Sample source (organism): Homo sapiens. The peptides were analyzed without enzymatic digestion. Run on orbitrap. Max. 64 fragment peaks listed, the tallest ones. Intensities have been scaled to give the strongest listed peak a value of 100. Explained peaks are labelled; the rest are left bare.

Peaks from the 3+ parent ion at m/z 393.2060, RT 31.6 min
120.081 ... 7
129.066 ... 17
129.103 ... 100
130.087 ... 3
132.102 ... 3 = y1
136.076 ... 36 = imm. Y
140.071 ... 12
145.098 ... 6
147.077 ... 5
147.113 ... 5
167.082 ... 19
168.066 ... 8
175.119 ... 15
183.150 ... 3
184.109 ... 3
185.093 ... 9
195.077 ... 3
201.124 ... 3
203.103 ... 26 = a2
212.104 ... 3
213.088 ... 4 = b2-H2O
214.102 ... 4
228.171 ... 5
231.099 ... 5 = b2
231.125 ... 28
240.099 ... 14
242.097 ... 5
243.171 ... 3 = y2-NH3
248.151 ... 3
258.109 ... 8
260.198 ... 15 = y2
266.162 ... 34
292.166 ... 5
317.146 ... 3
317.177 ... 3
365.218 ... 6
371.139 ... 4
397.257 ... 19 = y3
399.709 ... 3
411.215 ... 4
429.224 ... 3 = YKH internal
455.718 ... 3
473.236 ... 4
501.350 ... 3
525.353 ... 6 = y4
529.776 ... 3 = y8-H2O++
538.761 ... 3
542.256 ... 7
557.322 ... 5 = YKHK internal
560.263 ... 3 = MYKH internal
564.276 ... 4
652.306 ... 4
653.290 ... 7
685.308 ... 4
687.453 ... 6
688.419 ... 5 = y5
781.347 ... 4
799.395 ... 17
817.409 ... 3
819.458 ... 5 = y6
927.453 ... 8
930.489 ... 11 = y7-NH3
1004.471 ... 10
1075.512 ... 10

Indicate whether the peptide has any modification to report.
No modifications to list.

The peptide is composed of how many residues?
The peptide has 9 residues.

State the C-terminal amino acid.
Leucine or isoleucine [L/I].

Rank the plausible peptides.
TEQMYKHKL, probability 0.99

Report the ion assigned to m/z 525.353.
That's y4 at m/z 525.353, in other words the last 4 residues (KHKL), charge 1+.

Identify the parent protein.
Actin-related protein 2/3 complex subunit 4 (ARPC4, P59998), residues 123 to 131.

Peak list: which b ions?
b2.